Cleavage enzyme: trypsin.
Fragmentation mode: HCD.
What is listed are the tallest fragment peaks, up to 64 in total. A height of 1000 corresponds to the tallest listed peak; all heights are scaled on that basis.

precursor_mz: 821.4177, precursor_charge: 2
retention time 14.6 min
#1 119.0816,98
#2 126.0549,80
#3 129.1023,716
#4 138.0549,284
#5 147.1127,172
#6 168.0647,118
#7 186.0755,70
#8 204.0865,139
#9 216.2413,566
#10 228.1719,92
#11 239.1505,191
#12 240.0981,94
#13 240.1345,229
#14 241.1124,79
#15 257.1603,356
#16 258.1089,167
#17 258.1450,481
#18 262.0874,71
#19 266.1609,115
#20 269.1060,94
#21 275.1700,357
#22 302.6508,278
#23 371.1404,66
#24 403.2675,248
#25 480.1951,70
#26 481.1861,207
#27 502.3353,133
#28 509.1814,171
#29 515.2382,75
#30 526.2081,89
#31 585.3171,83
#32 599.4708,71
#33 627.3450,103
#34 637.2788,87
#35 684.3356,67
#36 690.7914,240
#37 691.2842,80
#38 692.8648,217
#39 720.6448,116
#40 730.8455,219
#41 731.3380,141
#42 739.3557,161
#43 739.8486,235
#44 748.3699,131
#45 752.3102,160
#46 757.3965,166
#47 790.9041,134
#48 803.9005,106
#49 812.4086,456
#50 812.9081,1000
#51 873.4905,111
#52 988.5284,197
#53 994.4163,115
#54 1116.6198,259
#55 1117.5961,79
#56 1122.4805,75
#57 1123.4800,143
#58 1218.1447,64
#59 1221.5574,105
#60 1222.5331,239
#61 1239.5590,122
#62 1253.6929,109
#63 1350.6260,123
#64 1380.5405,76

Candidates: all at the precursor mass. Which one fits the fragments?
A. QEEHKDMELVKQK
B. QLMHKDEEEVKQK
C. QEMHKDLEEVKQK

C.

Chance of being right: 0.99
Labelled peaks:
- y1, 147.1127
- y2, 275.1700
- y3, 403.2675
- y4, 502.3353
- y7, 873.4905
- y8, 988.5284
- y9, 1116.6198
- y10, 1253.6929
- y10^2, 627.3450
- y11^2, 692.8648
- y12^2, 757.3965
- b2, 258.1089
- b4, 526.2081
- b10, 1239.5590
- b11^2, 684.3356
- b12^2, 748.3699
- y1-H2O, 129.1023
- y2-H2O, 257.1603
- y2-NH3, 258.1450
- b2-H2O, 240.0981
- b3-H2O, 371.1404
- b4-NH3, 509.1814
- b5-NH3, 637.2788
- b6-NH3, 752.3102
- b8-NH3, 994.4163
- b9-H2O, 1122.4805
- b9-NH3, 1123.4800
- b10-H2O, 1221.5574
- b10-NH3, 1222.5331
- b11-NH3, 1350.6260
- b12-H2O^2, 739.3557
- b12-NH3^2, 739.8486
- parent-H2O^2, 812.4086
- parent-NH3^2, 812.9081
- VK internal, 228.1719
- MH-CO internal, 241.1124
- HK internal, 266.1609
- MH internal, 269.1060